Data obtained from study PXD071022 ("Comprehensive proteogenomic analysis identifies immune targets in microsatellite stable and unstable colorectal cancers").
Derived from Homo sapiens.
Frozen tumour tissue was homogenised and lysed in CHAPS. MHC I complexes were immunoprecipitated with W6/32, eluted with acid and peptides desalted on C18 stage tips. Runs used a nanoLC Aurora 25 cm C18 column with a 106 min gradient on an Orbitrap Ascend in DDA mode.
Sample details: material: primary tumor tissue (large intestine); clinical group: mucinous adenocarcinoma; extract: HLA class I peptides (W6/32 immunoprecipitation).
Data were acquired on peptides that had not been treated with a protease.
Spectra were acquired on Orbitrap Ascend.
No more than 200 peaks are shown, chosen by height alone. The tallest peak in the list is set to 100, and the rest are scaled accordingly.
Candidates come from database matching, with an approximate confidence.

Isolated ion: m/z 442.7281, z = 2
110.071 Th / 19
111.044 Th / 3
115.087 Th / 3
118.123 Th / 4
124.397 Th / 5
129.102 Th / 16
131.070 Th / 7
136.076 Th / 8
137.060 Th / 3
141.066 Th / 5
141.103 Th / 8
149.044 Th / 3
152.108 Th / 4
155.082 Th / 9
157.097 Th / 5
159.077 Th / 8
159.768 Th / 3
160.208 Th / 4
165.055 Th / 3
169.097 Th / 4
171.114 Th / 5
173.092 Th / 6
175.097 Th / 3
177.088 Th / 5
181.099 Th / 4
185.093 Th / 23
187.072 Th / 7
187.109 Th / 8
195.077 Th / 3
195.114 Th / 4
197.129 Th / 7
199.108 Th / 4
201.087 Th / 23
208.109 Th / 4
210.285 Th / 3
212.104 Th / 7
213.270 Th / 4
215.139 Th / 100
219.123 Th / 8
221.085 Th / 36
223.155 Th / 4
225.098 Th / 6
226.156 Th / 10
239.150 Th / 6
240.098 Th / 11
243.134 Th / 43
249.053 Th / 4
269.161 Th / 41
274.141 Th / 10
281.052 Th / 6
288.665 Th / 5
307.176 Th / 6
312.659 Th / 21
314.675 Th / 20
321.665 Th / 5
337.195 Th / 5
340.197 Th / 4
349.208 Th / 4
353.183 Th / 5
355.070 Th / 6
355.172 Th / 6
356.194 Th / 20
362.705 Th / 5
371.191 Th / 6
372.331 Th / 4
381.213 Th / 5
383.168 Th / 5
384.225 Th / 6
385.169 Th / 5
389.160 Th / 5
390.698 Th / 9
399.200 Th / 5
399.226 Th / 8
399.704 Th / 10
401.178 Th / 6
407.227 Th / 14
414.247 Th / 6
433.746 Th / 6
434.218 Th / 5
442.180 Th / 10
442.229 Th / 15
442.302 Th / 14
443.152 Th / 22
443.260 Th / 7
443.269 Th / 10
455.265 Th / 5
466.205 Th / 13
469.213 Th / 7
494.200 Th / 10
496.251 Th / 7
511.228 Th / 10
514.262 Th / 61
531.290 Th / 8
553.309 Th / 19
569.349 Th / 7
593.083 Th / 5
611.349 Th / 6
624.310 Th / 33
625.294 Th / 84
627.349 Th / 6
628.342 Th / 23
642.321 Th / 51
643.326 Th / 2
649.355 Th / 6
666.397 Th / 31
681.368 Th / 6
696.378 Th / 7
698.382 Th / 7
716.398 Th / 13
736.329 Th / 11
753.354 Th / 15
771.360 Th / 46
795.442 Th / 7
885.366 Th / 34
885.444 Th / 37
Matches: {"LEQASSHI": "probable, 95%", "IEQATVHS": "unlikely, 5%"}
More than one peptide fits the precursor and some of the fragments.
PTMs: none
Chemical formula: C37H61N11O14
Calculated mass: 883.4399 Da
Precursor error: +1.9 ppm
Matched intensity: 43%
Bond coverage: 6 of 7
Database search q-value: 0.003
From protein: Atlastin-3 (ATL3, Q6DD88)
Residues: 511-518
Taxon: Homo sapiens
Order not fixed by the main ion series: A4-S5
Peaks accounted for for the leading candidate: 215.14 = a2+, 625.29 = y6-NH3+, 514.26 = y5+, 642.32 = y6+, 771.36 = y7+, 243.13 = b2+, 269.16 = y2+, 624.31 = y6-H2O+, 312.66 = y6-H2O++, 356.19 = y3+, 110.07 = imm(H), 753.35 = b7+, 736.33 = b7-NH3+, 159.08 = AS internal, 496.25 = y5-H2O+, 371.19 = b3+, 225.10 = SH internal, 434.22 = precursor-NH3++, 141.07 = AS-H2O internal, 353.18 = b3-H2O+, 383.17 = ASSH internal, 321.67 = y6++, 643.33 = y6+ isotope